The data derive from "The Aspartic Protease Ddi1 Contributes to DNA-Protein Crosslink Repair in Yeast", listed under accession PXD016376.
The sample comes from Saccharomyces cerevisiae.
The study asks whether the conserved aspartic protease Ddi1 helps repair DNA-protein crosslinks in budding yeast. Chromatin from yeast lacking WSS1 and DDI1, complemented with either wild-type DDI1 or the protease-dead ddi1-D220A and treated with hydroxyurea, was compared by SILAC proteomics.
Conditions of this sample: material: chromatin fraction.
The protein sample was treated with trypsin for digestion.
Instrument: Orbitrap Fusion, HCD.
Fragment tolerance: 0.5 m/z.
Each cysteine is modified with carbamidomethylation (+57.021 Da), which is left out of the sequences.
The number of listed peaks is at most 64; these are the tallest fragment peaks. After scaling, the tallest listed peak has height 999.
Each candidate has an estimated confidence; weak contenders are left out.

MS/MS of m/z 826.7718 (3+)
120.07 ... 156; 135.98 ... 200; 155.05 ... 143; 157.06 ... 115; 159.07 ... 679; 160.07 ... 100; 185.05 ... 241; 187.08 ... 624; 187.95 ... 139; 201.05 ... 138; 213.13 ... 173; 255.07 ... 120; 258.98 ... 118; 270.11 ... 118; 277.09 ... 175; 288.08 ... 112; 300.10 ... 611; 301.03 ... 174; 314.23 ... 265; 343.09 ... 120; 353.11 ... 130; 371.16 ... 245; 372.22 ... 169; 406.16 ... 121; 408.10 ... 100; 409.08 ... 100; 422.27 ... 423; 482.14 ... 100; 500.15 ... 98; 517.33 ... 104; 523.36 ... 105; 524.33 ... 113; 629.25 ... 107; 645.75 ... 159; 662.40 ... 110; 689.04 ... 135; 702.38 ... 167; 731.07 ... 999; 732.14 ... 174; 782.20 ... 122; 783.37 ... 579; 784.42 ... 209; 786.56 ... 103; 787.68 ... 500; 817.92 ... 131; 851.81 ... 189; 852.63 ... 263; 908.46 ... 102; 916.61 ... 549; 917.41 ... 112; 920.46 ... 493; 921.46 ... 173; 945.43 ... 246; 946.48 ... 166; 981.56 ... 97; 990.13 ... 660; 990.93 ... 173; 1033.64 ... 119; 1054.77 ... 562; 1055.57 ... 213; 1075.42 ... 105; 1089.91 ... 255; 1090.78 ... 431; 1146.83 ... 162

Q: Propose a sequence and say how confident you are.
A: SVLAEFEELGIEQIHPYTPGLK(+8.01)
P(correct): 0.99

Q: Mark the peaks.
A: [(155.05, "y1"), (422.27, "y4"), (523.36, "y5"), (783.37, "y7"), (920.46, "y8"), (1033.64, "y9"), (517.33, "y9^2+"), (645.75, "y11^2+"), (702.38, "y12^2+"), (731.07, "y13^2+"), (787.68, "y14^2+"), (851.81, "y15^2+"), (916.61, "y16^2+"), (990.13, "y17^2+"), (1054.77, "y18^2+"), (1089.91, "y19^2+"), (1146.83, "y20^2+"), (187.08, "b2"), (300.10, "b3"), (371.16, "b4"), (500.15, "b5"), (1075.42, "b10"), (629.25, "b6-H2O"), (159.07, "a2"), (120.07, "imm F"), (135.98, "imm Y"), (784.42, "y7 isotope"), (921.46, "y8 isotope")]

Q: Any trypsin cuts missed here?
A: There are none.

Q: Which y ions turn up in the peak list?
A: y1, y4, y5, y7, y8, y9, y11, y12, y13, y14, y15, y16, y17, y18, y19 and y20.

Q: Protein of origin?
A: 1,3-beta-glucan synthase component GSC2 (GSC2, P40989), residues 1136 to 1157.